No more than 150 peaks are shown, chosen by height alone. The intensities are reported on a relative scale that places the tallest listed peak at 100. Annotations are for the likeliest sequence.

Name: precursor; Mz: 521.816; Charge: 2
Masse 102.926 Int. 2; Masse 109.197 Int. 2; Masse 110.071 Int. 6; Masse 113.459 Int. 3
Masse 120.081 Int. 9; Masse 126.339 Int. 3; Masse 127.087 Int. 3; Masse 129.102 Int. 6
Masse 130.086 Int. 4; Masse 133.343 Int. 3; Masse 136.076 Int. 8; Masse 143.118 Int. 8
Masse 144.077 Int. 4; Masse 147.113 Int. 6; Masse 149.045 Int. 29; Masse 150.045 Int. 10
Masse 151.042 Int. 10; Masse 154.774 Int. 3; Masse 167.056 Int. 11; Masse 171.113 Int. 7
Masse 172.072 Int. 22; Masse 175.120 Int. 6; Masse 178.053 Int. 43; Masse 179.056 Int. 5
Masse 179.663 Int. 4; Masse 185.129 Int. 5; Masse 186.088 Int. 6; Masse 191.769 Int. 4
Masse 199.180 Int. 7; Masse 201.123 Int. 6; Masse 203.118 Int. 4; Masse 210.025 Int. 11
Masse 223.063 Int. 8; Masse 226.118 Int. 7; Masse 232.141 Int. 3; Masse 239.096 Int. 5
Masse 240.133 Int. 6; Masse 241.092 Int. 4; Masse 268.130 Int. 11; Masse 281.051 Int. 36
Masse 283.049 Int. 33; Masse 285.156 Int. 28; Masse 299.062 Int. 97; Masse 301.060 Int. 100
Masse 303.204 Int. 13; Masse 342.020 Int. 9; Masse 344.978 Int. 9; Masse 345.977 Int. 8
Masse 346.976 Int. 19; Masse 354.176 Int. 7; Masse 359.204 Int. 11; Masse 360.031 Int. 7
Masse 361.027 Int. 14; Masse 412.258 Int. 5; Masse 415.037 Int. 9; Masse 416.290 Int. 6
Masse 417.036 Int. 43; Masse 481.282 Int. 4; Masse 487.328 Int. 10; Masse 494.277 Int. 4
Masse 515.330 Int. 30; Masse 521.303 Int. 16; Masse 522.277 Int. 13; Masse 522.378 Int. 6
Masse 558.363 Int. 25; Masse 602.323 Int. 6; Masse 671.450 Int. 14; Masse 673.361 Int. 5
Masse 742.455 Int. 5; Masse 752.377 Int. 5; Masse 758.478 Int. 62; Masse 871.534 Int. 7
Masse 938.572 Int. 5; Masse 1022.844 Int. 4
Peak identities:
- 758.478: y7
- 285.156: b3
- 558.363: y5
- 172.072: b2
- 671.450: y6
- 303.204: y2
- 268.130: b3-NH3
- 487.328: y4
- 354.176: b4-H2O
- 147.113: y1
- 416.290: y3
- 129.102: y1-H2O
- 412.258: AALK[Formyl] internal
- 144.077: a2
- 130.086: y1-NH3
Potential peptides:
1) NGLSLAALK[Formyl]K (probable, 90%)
Mods: formylation on K9
Elemental formula: C46H83N13O14
Calculated mass: 1041.6182 Da
Share of listed intensity explained: 23%
Bond coverage: 8 of 9
From protein: Histone H1.5 (H1-5, P16401)
Order not shown by the fragments: N1-G2

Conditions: Species in the dataset: Homo sapiens and Mus musculus. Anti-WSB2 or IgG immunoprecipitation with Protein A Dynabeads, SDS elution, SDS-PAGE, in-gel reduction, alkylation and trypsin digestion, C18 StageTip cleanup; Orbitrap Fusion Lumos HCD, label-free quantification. The peptides result from digestion with trypsin. The spectra were recorded on Orbitrap Fusion Lumos. The software merged each recognised isotope cluster into one peak at charge 1.